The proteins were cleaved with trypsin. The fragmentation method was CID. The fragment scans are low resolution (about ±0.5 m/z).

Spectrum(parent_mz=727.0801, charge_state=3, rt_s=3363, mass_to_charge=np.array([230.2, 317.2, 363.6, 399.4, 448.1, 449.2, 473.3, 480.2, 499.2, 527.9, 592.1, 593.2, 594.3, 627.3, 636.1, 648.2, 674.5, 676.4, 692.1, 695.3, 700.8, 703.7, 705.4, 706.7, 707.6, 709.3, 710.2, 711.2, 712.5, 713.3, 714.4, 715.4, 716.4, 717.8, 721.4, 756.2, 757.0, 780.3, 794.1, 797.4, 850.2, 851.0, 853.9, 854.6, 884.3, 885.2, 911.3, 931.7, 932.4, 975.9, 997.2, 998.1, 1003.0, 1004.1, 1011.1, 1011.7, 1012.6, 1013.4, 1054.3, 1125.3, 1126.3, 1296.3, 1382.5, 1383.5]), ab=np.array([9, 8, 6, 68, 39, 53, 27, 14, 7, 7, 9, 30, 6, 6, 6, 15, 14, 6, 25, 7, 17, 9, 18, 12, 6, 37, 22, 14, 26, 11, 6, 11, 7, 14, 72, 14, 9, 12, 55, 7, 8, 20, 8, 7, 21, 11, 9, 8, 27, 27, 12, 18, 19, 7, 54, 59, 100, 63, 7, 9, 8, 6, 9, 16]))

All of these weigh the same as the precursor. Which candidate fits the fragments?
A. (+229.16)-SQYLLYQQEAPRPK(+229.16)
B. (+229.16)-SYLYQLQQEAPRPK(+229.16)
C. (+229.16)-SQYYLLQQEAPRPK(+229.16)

B fits best. Matched b and y ions stand at 14 for A, 21 for B and 16 for C.

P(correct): 99%
Ions assigned: 317.2 (b1), 363.6 (y4^2), 399.4 (y5^2), 473.3 (y2), 480.2 (b2), 499.2 (b6^2), 527.9 (y7^2), 592.1 (y8^2), 593.2 (b3), 594.3 (b3 M+1), 627.3 (b8^2), 648.2 (y9^2), 692.1 (b9^2), 709.3 (y4-NH3), 712.5 (y10^2), 756.2 (b4), 757.0 (b4 M+1), 780.3 (y5-NH3), 794.1 (y11^2), 797.4 (y5), 853.9 (b12^2), 884.3 (b5), 885.2 (b5 M+1), 932.4 (y13^2), 997.2 (b6), 1054.3 (y7), 1125.3 (b7), 1382.5 (b9)